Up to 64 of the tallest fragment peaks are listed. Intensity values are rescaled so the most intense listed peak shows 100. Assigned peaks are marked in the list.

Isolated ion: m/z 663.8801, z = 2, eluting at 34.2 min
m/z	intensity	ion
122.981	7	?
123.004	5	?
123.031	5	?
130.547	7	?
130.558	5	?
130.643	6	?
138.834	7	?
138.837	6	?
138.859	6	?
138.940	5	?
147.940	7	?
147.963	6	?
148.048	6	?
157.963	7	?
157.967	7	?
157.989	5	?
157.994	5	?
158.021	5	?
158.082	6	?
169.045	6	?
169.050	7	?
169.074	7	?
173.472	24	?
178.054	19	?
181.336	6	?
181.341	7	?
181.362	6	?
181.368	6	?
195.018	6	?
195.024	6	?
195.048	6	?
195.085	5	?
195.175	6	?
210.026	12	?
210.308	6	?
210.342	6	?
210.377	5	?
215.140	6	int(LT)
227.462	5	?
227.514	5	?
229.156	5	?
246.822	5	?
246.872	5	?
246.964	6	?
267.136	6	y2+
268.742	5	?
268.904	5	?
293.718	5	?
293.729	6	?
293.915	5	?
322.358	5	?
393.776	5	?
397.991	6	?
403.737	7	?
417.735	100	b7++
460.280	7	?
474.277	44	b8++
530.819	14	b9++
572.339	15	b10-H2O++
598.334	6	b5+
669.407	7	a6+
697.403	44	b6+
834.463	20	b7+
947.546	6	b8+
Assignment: RLDNVVHLLTF
P(correct): 0.98
Elemental formula: C61H99N17O16
Precursor mass error: +0.1 ppm
Protein: Small ribosomal subunit protein uS4 (rpsD, A0A2C9CID0)
Precursor neutral mass: 1325.746 Da
Residues whose order the peaks leave open: R1-V5, T10-F11

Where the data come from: The sample originates from Candidatus Kuenenia stuttgartensis. Conditions of this sample: run type: fraction series; strain: CSTR1; material: cell extract; extract: size exclusion fraction F4 (0.5 mL); fraction: F4. The peptides result from digestion with trypsin. Setup: Orbitrap Fusion, HCD.